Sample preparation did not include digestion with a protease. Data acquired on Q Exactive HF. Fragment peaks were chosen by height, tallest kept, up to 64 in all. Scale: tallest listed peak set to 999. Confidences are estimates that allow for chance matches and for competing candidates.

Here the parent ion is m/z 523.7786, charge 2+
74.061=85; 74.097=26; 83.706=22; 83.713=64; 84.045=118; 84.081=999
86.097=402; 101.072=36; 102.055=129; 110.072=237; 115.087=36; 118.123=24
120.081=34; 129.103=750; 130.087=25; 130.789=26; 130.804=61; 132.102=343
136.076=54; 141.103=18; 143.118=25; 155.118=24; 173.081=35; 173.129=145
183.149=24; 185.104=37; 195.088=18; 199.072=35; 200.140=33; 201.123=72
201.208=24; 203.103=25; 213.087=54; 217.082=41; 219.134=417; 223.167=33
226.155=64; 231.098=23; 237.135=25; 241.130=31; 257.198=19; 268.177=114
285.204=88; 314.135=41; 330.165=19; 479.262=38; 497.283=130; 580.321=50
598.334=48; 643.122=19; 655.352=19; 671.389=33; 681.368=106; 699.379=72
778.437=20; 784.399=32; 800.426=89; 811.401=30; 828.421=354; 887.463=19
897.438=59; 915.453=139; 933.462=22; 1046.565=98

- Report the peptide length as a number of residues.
  The peptide has 9 residues.

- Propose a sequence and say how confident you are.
  KRPDTTESL [99%]

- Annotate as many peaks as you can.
  m/z 74.061: imm T
m/z 84.045: imm E-H2O
m/z 84.081: imm K-NH3
m/z 86.097: imm L/I
m/z 102.055: imm E
m/z 132.102: y1
m/z 201.123: y2-H2O
m/z 219.134: y2
m/z 268.177: b2-NH3
m/z 285.204: b2
m/z 314.135: internal-PDT
m/z 330.165: y3-H2O
m/z 497.283: b4
m/z 580.321: b5-H2O
m/z 598.334: b5
m/z 681.368: b6-H2O
m/z 699.379: b6
m/z 800.426: a7
m/z 811.401: b7-NH3
m/z 828.421: b7
m/z 887.463: a8
m/z 897.438: b8-H2O
m/z 915.453: b8

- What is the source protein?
  Oxysterol-binding protein-related protein 9 (OSBPL9, Q96SU4), residues 331 to 339.